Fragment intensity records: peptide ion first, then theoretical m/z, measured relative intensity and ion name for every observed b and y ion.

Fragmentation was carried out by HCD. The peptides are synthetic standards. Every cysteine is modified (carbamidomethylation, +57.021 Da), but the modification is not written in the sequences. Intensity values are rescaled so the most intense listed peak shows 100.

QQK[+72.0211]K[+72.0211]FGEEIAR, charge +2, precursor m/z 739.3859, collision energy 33
175.119	26	y_1+
246.156	14	y_2+
257.124	14	b_2+
359.240	14	y_3+
431.227	2	b_6++
457.241	20	b_3+
488.283	17	y_4+
617.325	5	y_5+
674.347	66	y_6+
675.357	22	y_10++
821.415	100	y_7+
1021.531	61	y_8+
1221.647	41	y_9+

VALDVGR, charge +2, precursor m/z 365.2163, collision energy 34
171.113	16	b_2+
175.119	100	y_1+
232.140	6	y_2+
280.164	6	y_5++
331.209	69	y_3+
399.224	1	b_4+
446.236	25	y_4+
498.292	2	b_5+
559.320	28	y_5+
630.357	30	y_6+

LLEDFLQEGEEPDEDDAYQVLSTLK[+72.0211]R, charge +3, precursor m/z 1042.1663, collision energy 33
175.119	25	y_1+
227.175	9	b_2+
356.218	3	b_3+
375.235	17	y_2+
471.245	6	b_4+
488.319	16	y_3+
589.367	29	y_4+
618.313	13	b_5+
676.399	81	y_5+
731.397	9	b_6+
789.483	100	y_6+
859.456	7	b_7+
888.551	61	y_7+
911.447	4	y_15++
988.499	10	b_8+
1016.610	45	y_8+
1045.520	4	b_9+
1174.563	10	b_10+
1179.673	26	y_9+
1250.710	9	y_10+
1303.605	9	b_11+
1365.737	8	y_11+
1480.764	5	y_12+
1609.807	2	y_13+
1821.886	3	y_15+

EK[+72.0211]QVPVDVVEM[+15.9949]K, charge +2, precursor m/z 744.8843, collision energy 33
147.113	8	y_1+
294.148	13	y_2+
330.166	35	b_2+
423.191	15	y_3+
458.225	37	b_3+
466.742	7	y_8++
522.259	18	y_4+
557.293	7	b_4+
621.328	13	y_5+
736.355	12	y_6+
835.423	4	y_7+
932.476	100	y_8+
1031.544	15	y_9+
1159.603	5	y_10+

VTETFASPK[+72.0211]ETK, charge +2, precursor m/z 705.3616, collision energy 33
147.113	11	y_1+
201.123	29	b_2+
248.160	10	y_2+
330.166	7	b_3+
377.203	8	y_3+
431.214	7	b_4+
577.319	6	y_4+
674.372	100	y_5+
761.404	78	y_6+
832.441	89	y_7+
979.509	57	y_8+
1080.557	54	y_9+
1209.600	31	y_10+
1310.647	8	y_11+

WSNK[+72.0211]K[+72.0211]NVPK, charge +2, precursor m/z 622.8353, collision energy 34
147.113	28	y_1+
244.166	100	y_2+
274.119	8	b_2+
343.234	8	y_3+
388.162	2	b_3+
457.277	7	y_4+
588.278	5	b_4+
657.393	15	y_5+
857.509	9	y_6+
902.437	6	b_6+
971.552	14	y_7+
1058.584	28	y_8+